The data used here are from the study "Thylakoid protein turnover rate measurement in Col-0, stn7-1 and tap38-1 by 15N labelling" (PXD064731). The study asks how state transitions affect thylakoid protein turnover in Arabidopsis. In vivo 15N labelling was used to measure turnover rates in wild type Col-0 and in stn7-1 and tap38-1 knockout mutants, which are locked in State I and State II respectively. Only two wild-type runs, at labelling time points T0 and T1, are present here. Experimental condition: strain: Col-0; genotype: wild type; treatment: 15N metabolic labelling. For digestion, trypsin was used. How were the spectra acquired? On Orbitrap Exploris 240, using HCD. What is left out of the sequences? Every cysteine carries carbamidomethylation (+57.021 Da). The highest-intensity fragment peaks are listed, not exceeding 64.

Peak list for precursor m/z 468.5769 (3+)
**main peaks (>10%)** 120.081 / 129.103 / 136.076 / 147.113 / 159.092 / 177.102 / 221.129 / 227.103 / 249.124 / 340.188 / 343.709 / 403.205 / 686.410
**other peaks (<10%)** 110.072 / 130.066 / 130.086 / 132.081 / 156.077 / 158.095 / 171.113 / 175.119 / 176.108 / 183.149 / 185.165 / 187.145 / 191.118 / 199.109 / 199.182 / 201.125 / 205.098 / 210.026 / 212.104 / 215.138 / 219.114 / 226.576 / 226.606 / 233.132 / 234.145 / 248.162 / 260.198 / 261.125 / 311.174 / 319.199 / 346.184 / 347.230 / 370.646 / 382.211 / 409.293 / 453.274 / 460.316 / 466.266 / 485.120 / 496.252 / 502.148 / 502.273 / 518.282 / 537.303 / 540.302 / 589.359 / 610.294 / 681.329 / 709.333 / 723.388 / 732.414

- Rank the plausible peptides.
  NPVANNAWAFATK
Reliability: very strong
Alternative assignments: none close

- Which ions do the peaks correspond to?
  120.081 imm. F
129.103 y1-H2O
130.086 y1-NH3
147.113 y1
159.092 imm. W
212.104 b2
248.162 y2
311.174 b3
319.199 y3
382.211 b4
466.266 y4
496.252 b5
537.303 y5
610.294 b6
681.329 b7
723.388 y6

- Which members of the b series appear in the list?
  b2, b3, b4, b5, b6 and b7.

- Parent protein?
  Chlorophyll a-b binding protein 3, chloroplastic (LHCB3, Q9S7M0), residues 248 to 260.

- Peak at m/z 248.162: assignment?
  The ion y2 accounts for m/z 248.162: the last 2 residues (TK), charge 1+.

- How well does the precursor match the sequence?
  Since the calculated m/z is 468.5737, the error works out to +6.8 ppm.